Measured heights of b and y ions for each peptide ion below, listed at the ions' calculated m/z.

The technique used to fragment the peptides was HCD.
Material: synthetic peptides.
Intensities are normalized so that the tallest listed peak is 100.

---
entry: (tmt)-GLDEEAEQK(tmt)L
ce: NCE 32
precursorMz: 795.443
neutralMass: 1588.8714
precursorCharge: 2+
mz_values: [287.19, 400.28, 489.36, 515.30, 617.42, 644.35, 729.90, 746.46, 773.39, 817.50, 844.42, 946.54, 973.47, 1075.58, 1101.53, 1190.61, 1303.69]
intensity_values: [16, 21, 22, 100, 30, 19, 72, 11, 28, 24, 12, 10, 19, 33, 8, 10, 5]
ion: ["b1+", "b2+", "y2+", "b3+", "y3+", "b4+", "b9++", "y4+", "b5+", "y5+", "b6+", "y6+", "b7+", "y7+", "b8+", "y8+", "y9+"]

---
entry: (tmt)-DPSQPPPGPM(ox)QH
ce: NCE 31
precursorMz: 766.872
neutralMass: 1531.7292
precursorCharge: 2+
mz_values: [156.08, 284.14, 345.20, 431.17, 528.22, 529.28, 585.24, 657.34, 682.30, 754.39, 779.35, 851.45, 876.40, 948.50, 1005.52, 1188.55, 1249.61, 1377.67]
intensity_values: [25, 4, 33, 1, 11, 8, 4, 100, 13, 18, 14, 6, 44, 1, 14, 8, 4, 6]
ion: ["y1+", "y2+", "b1+", "y3+", "y4+", "b3+", "y5+", "b4+", "y6+", "b5+", "y7+", "b6+", "y8+", "b7+", "b8+", "y11+", "b10+", "b11+"]

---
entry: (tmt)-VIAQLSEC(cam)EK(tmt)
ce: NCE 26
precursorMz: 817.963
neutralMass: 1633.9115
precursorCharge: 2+
mz_values: [329.24, 376.28, 442.32, 505.32, 513.36, 641.42, 653.85, 665.35, 754.50, 794.39, 841.53, 881.42, 970.58, 994.51, 1122.57, 1130.61, 1193.60, 1259.65, 1306.69]
intensity_values: [100, 40, 79, 14, 52, 61, 3, 39, 53, 18, 16, 90, 22, 51, 39, 7, 83, 18, 85]
ion: ["b1+", "y1+", "b2+", "y2+", "b3+", "b4+", "y9++", "y3+", "b5+", "y4+", "b6+", "y5+", "b7+", "y6+", "y7+", "b8+", "y8+", "b9+", "y9+"]

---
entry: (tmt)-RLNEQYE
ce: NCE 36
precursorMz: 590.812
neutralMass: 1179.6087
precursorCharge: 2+
mz_values: [148.06, 311.12, 371.72, 386.27, 435.75, 439.18, 499.36, 517.29, 613.40, 742.44, 870.50, 1033.56]
intensity_values: [24, 34, 63, 9, 100, 1, 4, 33, 7, 22, 26, 1]
ion: ["y1+", "y2+", "b4++", "b1+", "b5++", "y3+", "b2+", "b6++", "b3+", "b4+", "b5+", "b6+"]

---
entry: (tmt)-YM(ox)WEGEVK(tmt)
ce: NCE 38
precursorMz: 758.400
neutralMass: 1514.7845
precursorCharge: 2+
mz_values: [376.28, 393.23, 475.34, 540.27, 604.39, 661.41, 790.45, 855.39, 976.53, 1041.45, 1123.57, 1140.52]
intensity_values: [95, 100, 53, 14, 11, 63, 26, 4, 18, 4, 1, 2]
ion: ["y1+", "b1+", "y2+", "b2+", "y3+", "y4+", "y5+", "b4+", "y6+", "b6+", "y7+", "b7+"]

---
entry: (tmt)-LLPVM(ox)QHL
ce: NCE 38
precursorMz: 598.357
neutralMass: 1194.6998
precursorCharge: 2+
mz_values: [269.16, 343.25, 397.22, 456.34, 532.81, 544.25, 553.39, 652.46, 740.38, 799.49, 853.46, 927.55]
intensity_values: [69, 37, 3, 100, 7, 4, 8, 70, 6, 25, 2, 20]
ion: ["y2+", "b1+", "y3+", "b2+", "b7++", "y4+", "b3+", "b4+", "y6+", "b5+", "y7+", "b6+"]

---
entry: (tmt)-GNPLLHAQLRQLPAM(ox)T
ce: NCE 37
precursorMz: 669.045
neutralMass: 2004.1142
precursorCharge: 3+
mz_values: [120.07, 267.10, 287.19, 401.23, 431.26, 435.19, 466.78, 498.29, 530.81, 587.35, 611.37, 641.34, 665.40, 724.46, 729.43, 785.97, 832.43, 834.50, 861.51, 870.02, 932.55, 945.52, 1060.61, 1073.58, 1144.61, 1281.67]
intensity_values: [10, 15, 6, 100, 23, 14, 11, 16, 11, 8, 73, 3, 28, 74, 33, 28, 3, 11, 6, 16, 4, 3, 3, 3, 8, 2]
ion: ["y1+", "y2+", "b1+", "b2+", "b6++", "y4+", "b7++", "b3+", "b8++", "b9++", "b4+", "y11++", "b10++", "b5+", "b11++", "b12++", "y7+", "b13++", "b6+", "b14++", "b7+", "y8+", "b8+", "y9+", "y10+", "y11+"]

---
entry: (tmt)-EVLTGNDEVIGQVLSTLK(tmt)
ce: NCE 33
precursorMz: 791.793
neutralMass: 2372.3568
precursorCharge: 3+
mz_values: [359.21, 376.28, 458.28, 489.36, 571.37, 590.41, 672.41, 677.44, 729.43, 790.52, 843.48, 889.59, 958.50, 1074.67, 1087.55, 1186.62, 1299.70, 1356.72, 1484.78]
intensity_values: [4, 91, 13, 57, 30, 48, 22, 83, 9, 100, 9, 22, 17, 22, 65, 78, 22, 9, 4]
ion: ["b1+", "y1+", "b2+", "y2+", "b3+", "y3+", "b4+", "y4+", "b5+", "y5+", "b6+", "y6+", "b7+", "y8+", "b8+", "b9+", "b10+", "b11+", "b12+"]

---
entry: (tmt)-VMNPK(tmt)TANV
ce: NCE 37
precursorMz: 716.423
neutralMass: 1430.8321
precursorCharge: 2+
mz_values: [232.13, 329.24, 460.28, 514.82, 565.34, 574.32, 600.86, 657.88, 671.37, 761.47, 858.52, 972.57, 1103.61]
intensity_values: [5, 100, 54, 45, 50, 89, 46, 74, 5, 7, 86, 33, 42]
ion: ["y2+", "b1+", "b2+", "b5++", "b6++", "b3+", "b7++", "b8++", "b4+", "y5+", "y6+", "y7+", "y8+"]

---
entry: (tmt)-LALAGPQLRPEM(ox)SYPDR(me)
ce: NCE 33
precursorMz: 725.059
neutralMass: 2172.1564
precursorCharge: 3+
mz_values: [189.13, 343.25, 401.21, 414.29, 512.72, 527.38, 564.28, 575.37, 598.41, 651.31, 655.43, 688.42, 788.38, 798.35, 805.45, 823.90, 880.44, 886.98, 915.96, 993.02, 1024.44]
intensity_values: [100, 28, 6, 17, 5, 16, 11, 26, 17, 6, 18, 22, 6, 4, 4, 6, 5, 14, 15, 37, 12]
ion: ["y1+", "b1+", "y3+", "b2+", "y8++", "b3+", "y4+", "b9++", "b4+", "y5+", "b5+", "b11++", "y13++", "y6+", "b13++", "y14++", "y15++", "b14++", "y16++", "b16++", "y8+"]

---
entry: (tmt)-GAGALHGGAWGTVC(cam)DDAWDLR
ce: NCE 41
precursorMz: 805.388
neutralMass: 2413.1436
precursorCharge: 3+
mz_values: [175.12, 287.19, 288.20, 358.23, 368.72, 397.23, 403.23, 415.25, 425.74, 461.26, 486.29, 554.30, 582.81, 589.31, 599.37, 633.33, 660.35, 736.43, 775.37, 793.45, 850.47, 890.40, 921.51, 1050.43, 1149.50, 1250.55, 1307.57, 1678.73]
intensity_values: [30, 3, 93, 5, 34, 47, 4, 18, 69, 22, 91, 3, 9, 4, 100, 2, 27, 6, 14, 3, 3, 3, 3, 7, 3, 2, 7, 1]
ion: ["y1+", "b1+", "y2+", "b2+", "b6++", "b7++", "y3+", "b3+", "b8++", "b9++", "b4+", "b10++", "b11++", "y4+", "b5+", "b12++", "y5+", "b6+", "y6+", "b7+", "b8+", "y7+", "b9+", "y8+", "y9+", "y10+", "y11+", "y15+"]

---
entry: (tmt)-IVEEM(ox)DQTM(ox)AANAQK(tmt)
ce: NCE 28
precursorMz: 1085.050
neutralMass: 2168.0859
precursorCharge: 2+
mz_values: [343.25, 376.28, 442.32, 504.33, 571.37, 575.37, 689.41, 700.41, 760.45, 831.49, 847.44, 913.93, 962.47, 978.52, 1079.57, 1090.53, 1191.58, 1207.63, 1322.66, 1338.61, 1469.69, 1480.69]
intensity_values: [100, 89, 68, 59, 75, 50, 55, 50, 43, 45, 20, 7, 93, 25, 25, 23, 18, 55, 11, 7, 5, 7]
ion: ["b1+", "y1+", "b2+", "y2+", "b3+", "y3+", "y4+", "b4+", "y5+", "y6+", "b5+", "y14++", "b6+", "y7+", "y8+", "b7+", "b8+", "y9+", "y10+", "b9+", "y11+", "b11+"]

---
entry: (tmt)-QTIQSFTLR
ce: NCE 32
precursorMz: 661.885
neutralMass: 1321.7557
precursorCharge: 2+
mz_values: [175.12, 288.20, 358.23, 389.25, 459.28, 536.32, 572.36, 623.35, 700.42, 751.41, 787.45, 864.49, 934.52, 965.54, 1035.57, 1148.65]
intensity_values: [100, 11, 53, 5, 37, 8, 37, 20, 50, 30, 42, 39, 33, 87, 46, 37]
ion: ["y1+", "y2+", "b1+", "y3+", "b2+", "y4+", "b3+", "y5+", "b4+", "y6+", "b5+", "y7+", "b6+", "y8+", "b7+", "b8+"]

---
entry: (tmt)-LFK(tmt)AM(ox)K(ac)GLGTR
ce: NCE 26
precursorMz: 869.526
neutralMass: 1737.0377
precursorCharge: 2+
mz_values: [175.12, 276.17, 333.19, 343.25, 446.27, 490.32, 503.29, 624.87, 646.89, 673.40, 698.40, 703.44, 731.95, 782.47, 820.43, 847.58, 891.47, 918.62, 1235.76, 1248.73, 1395.80, 1563.93]
intensity_values: [79, 10, 32, 100, 9, 35, 30, 11, 9, 27, 28, 10, 7, 21, 6, 56, 17, 24, 5, 8, 11, 7]
ion: ["y1+", "y2+", "y3+", "b1+", "y4+", "b2+", "y5+", "y9++", "b7++", "y6+", "y10++", "b8++", "b9++", "b10++", "y7+", "b3+", "y8+", "b4+", "b6+", "y9+", "y10+", "b10+"]